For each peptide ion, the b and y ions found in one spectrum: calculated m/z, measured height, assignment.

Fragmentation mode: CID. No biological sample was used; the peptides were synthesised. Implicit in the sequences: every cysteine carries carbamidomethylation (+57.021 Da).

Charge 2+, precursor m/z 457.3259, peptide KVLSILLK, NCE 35
(147.113 86) "y1";
(228.171 171) "b2";
(260.197 171) "y2";
(341.255 57) "b3";
(343.744 29) "y6++";
(373.281 57) "y3";
(428.287 143) "b4";
(541.371 29) "b5";
(573.397 200) "y5";
(654.455 114) "b6";
(686.481 999) "y6";
(767.539 228) "b7";
(785.549 828) "y7"

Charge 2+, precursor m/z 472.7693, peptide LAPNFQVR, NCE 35
(185.128 30) "b2";
(380.709 999) "y6++";
(416.227 20) "y7++";
(549.314 10) "y4";
(760.410 90) "y6"

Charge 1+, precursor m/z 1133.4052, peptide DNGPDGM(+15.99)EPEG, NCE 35
(431.177 30) "y4";
(499.178 10) "b5";
(578.213 40) "y5";
(635.234 180) "y6";
(703.235 80) "b7";
(750.261 80) "y7";
(832.278 899) "b8";
(847.314 330) "y8";
(904.335 999) "y9";
(929.331 20) "b9";
(1018.378 150) "y10";
(1058.373 360) "b10"

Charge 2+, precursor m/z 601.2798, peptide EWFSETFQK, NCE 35
(262.147 10) "y4++";
(275.171 110) "y2";
(316.129 110) "b2";
(422.240 380) "y3";
(443.719 470) "y7++";
(463.198 50) "b3";
(523.287 859) "y4";
(536.759 40) "y8++";
(550.230 30) "b4";
(652.330 390) "y5";
(679.272 40) "b5";
(739.362 999) "y6";
(780.320 30) "b6";
(886.430 559) "y7";
(927.388 30) "b7";
(1055.447 70) "b8"

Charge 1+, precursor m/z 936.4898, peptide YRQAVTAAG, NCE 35
(320.172 210) "b2";
(418.230 10) "y5";
(448.230 70) "b3";
(519.267 120) "b4";
(617.325 30) "y7";
(618.336 270) "b5";
(719.383 190) "b6";
(773.426 430) "y8";
(790.421 370) "b7";
(861.458 999) "b8"

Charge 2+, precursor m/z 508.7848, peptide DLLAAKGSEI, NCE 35
(229.118 400) "b2";
(261.145 50) "y2";
(338.187 10) "y7++";
(342.202 470) "b3";
(348.177 20) "y3";
(394.729 290) "y8++";
(405.198 90) "y4";
(413.239 300) "b4";
(443.237 120) "b9++";
(451.271 30) "y9++";
(484.277 190) "b5";
(533.293 160) "y5";
(604.330 529) "y6";
(612.372 100) "b6";
(669.393 30) "b7";
(675.367 999) "y7";
(756.425 100) "b8";
(788.451 679) "y8";
(885.468 430) "b9"

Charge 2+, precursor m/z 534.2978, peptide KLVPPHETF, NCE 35
(166.086 30) "y1";
(242.186 30) "b2";
(267.134 50) "y2";
(336.713 20) "b6++";
(341.255 490) "b3";
(396.177 20) "y3";
(401.235 90) "b7++";
(438.307 40) "b4";
(451.758 370) "b8++";
(470.250 20) "y8++";
(630.288 40) "y5";
(672.419 80) "b6";
(727.341 999) "y6";
(801.462 70) "b7";
(826.409 100) "y7";
(902.509 20) "b8";
(939.493 70) "y8"

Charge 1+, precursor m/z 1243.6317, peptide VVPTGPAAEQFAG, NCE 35
(790.373 30) "y8";
(822.436 30) "b9";
(847.394 60) "y9";
(950.494 40) "b10";
(1045.495 999) "y11";
(1097.563 120) "b11";
(1168.600 180) "b12"